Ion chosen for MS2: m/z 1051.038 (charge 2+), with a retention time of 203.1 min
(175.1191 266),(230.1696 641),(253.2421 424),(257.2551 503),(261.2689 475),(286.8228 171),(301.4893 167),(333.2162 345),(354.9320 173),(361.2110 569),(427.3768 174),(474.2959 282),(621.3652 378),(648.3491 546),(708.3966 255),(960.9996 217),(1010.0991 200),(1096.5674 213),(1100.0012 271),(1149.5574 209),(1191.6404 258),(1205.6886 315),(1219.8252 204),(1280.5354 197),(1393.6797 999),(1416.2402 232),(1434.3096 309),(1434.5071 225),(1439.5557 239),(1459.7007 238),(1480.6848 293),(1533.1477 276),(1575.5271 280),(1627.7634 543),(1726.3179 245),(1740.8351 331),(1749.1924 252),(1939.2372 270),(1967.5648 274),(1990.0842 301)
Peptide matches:
* (+229.16)-MIFSPFGSIEDC(+57.02)TVLR | 99%
Molecular formula: C91[13C]4H150N21[15N]O27S2 | Cleavages seen: 8 of 15 | Organism: Mytilus galloprovincialis | Observed mass: 2100.061 Da | Residues the ladder does not order: P5-F6, G7-S8, I9-D11, C12-L15
Fragment ions: 1393.68 (y12), 230.17 (intact tag), 361.21 (b1), 648.35 (y5), 1627.76 (y14), 621.37 (b3), 333.22 (a1), 474.30 (b2), 175.12 (y1), 1191.64 (b9-H2O), 708.40 (b4), 1096.57 (b8), 1149.56 (y10)

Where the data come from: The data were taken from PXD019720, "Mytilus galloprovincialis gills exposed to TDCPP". Source organism: Mytilus galloprovincialis. Proteins were cut into peptides with trypsin. Acquired on LTQ Orbitrap Elite.